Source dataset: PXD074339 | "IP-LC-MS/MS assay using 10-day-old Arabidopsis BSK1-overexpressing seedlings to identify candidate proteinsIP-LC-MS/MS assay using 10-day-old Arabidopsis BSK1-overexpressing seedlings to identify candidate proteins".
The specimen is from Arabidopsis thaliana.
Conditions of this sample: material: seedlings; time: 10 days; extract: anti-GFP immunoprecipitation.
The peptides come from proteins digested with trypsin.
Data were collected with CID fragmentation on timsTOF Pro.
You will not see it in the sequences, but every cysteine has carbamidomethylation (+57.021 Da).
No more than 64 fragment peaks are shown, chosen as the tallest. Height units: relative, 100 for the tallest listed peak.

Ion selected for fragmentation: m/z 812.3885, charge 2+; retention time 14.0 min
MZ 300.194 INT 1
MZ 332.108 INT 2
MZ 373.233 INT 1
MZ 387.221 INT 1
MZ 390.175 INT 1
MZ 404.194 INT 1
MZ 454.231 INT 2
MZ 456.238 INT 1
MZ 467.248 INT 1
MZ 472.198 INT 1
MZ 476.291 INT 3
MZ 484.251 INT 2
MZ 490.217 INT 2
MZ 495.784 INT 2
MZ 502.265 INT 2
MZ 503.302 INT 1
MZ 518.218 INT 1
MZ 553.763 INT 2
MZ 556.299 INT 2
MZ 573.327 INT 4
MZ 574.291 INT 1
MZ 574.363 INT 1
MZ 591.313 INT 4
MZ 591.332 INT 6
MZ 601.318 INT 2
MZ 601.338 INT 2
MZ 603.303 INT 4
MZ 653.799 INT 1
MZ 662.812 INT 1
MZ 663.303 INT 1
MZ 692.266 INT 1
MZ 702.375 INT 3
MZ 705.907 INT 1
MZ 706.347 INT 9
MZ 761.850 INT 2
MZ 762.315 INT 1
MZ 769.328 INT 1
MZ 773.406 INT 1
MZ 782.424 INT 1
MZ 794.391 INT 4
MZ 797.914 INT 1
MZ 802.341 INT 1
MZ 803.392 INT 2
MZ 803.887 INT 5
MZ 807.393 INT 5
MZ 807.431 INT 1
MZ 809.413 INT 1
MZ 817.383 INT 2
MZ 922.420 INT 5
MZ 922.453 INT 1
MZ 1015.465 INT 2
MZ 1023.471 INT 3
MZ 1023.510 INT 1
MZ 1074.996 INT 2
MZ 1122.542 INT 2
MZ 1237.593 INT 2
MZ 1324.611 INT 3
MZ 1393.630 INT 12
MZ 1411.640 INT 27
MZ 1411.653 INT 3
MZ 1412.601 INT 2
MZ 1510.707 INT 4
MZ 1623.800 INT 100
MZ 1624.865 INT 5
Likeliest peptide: LVSSDVTDSEN[+0.9840]GSKGK, probability 0.90
Calculated monoisotopic mass: 1622.7635 Da; Precursor error: -0.7 ppm; Share of listed intensity explained: 36%; Bonds covered: 10 of 15; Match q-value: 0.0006; Measured neutral mass: 1622.762 Da; Residues whose order the peaks leave open: S9-E10, G12-K16
Peaks accounted for:
300.194 b3
387.221 b4
404.194 y8^2+
476.291 y5
484.251 b5-H2O
502.265 b5
573.327 a6
574.291 y6-NH3
591.313 y6
601.318 b6
653.799 y13-H2O^2+
662.812 y13^2+
702.375 b7
803.392 prec-H2O^2+
803.887 prec-NH3^2+
807.393 y8
817.383 b8
922.420 y9
1015.465 b10-H2O
1023.471 y10
1122.542 y11
1324.611 y13
1393.630 y14-H2O
1411.640 y14
1510.707 y15